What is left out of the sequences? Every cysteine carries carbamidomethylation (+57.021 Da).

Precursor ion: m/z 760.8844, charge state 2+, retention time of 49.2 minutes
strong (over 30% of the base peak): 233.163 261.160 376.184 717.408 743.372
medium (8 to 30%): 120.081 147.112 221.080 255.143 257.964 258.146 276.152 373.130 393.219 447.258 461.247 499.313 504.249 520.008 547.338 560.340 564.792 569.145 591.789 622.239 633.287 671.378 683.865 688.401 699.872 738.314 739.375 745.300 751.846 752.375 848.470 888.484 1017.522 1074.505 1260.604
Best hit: FLDQEEAQLK[+43.0058]EK [90%]
Explained intensity: 59%
Backbone bonds with an ion: 9 of 11
Precursor neutral mass: 1519.754 Da
Residues the ladder does not order: F1-L2, E6-A7
Peak labels:
imm. F 120.081
y_1 147.112
a_2 233.163
y_2-H2O 258.146
b_2 261.160
y_2 276.152
b_3 376.184
y_3 447.258
b_4 504.249
y_4 560.340
b_5 633.287
y_5-NH3 671.378
y_5 688.401
b_6-NH3 745.300
precursor-NH3(2+) 752.375
y_7 888.484
y_8 1017.522
b_9 1074.505
y_10 1260.604

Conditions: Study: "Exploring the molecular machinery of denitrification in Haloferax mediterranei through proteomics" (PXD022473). The origin of the sample is Haloferax mediterranei ATCC 33500. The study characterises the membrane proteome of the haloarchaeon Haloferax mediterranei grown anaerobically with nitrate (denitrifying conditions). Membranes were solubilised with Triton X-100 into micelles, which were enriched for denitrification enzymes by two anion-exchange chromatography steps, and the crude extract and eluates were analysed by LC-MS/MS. Digestion was done with trypsin. Spectra were acquired by CID fragmentation.